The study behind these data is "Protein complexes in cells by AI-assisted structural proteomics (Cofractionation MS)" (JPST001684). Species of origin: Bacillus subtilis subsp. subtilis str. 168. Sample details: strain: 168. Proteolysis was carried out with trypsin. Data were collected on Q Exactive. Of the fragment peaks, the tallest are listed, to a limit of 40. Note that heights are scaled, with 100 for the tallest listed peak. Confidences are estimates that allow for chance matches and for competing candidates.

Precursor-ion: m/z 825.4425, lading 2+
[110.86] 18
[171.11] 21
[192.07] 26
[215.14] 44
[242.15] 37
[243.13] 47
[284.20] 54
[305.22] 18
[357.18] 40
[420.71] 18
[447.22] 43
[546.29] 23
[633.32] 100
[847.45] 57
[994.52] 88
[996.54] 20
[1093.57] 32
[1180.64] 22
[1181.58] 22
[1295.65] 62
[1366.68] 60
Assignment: IGIADSVFTISVNGEK
Reliability: confident
Other candidates: none found
Chemical formula: C73H120N18O25 | Precursor mass error: +2.0 ppm | Share of listed intensity explained: 74% | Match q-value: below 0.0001 | Source protein: Acetate kinase (ackA, P37877) | Organism: Bacillus subtilis | Precursor neutral mass: 1648.870 Da | Residues the ladder does not order: I1-G2, D5-V7, T9-I10, N13-K16
Explained peaks: 171.11 b2 | 215.14 internal TI | 242.15 internal GIA | 284.20 b3 | 357.18 internal GIAD | 447.22 y4 | 546.29 y5 | 633.32 y6 | 847.45 y8 | 994.52 y9 | 1295.65 y12 | 1366.68 y13